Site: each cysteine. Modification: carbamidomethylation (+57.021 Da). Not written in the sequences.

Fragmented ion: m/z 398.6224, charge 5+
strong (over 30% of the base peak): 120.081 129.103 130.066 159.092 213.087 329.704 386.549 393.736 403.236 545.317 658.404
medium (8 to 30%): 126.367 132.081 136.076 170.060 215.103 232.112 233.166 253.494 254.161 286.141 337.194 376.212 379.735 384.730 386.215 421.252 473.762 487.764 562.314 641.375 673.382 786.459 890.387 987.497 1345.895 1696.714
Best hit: PRQYKIPDWFLNRQK - very likely
Elemental formula: C93H141N27O22 | Precursor mass error: +0.6 ppm | Precursor neutral mass: 1988.076 Da | Peptide ends: one end was not made by the enzyme
Fragment assignments: y4 = 545.32; y5 = 658.40; y5^2 = 329.70; y6^2 = 403.24; b2 = 254.16; b5 = 673.38; b5^2 = 337.19; b6 = 786.46; b6^2 = 393.74; y1-H2O = 129.10; y5-NH3 = 641.38; y7-NH3^2 = 487.76; b6-H2O^2 = 384.73; internal-PD = 213.09; immonium F = 120.08; immonium Y = 136.08; immonium W = 159.09

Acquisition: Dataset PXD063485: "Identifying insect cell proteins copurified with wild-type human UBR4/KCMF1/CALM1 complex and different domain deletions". Sampled organism(s): Trichoplusia ni. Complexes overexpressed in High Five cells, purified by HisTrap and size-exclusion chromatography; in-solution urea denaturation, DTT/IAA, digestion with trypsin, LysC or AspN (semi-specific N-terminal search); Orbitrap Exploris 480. Protein cleavage by Asp-N. Mass spectrometer: Orbitrap Exploris 480. Fragmentation method: HCD.